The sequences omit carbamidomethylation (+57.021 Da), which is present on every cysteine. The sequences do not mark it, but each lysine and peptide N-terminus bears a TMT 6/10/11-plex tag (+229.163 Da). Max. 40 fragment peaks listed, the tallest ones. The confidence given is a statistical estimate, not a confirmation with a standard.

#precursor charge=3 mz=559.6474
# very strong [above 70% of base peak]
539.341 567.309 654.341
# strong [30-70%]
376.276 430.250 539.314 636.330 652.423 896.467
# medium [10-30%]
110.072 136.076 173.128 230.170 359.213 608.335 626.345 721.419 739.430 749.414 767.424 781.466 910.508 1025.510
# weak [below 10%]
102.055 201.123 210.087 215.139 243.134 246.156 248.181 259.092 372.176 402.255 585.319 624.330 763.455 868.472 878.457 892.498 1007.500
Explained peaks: 376.276 = y1 | 539.341 = y2 | 652.423 = y3 | 781.466 = y4 | 910.508 = y5 | 359.213 = b1 | 430.250 = b2 | 567.309 = b3 | 654.341 = b4 | 767.424 = b5 | 896.467 = b6 | 1025.510 = b7 | 763.455 = y4-H2O | 892.498 = y5-H2O | 636.330 = b4-H2O | 749.414 = b5-H2O | 878.457 = b6-H2O | 1007.500 = b7-H2O | 402.255 = a2 | 539.314 = a3 | 626.345 = a4 | 739.430 = a5 | 868.472 = a6 | 173.128 = int(SL-CO) | 201.123 = int(SL) | 215.139 = int(LE-CO) | 243.134 = int(LE) | 259.092 = int(EE) | 372.176 = int(LEE) | 102.055 = imm E | 110.072 = imm H | 136.076 = imm Y | 230.170 = cleaved tag
Peptide call: EAHSLEELYK [0.99]
Theoretical neutral mass: 1675.9187 Da
Intensity explained: 93%

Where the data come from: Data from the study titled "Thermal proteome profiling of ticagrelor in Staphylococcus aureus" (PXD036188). Derived from Staphylococcus aureus. The sample: tmt mix: ticagrelor doses and temperatures (2D thermal proteome profiling). Protein digestion was performed with trypsin. Data were collected on Q Exactive.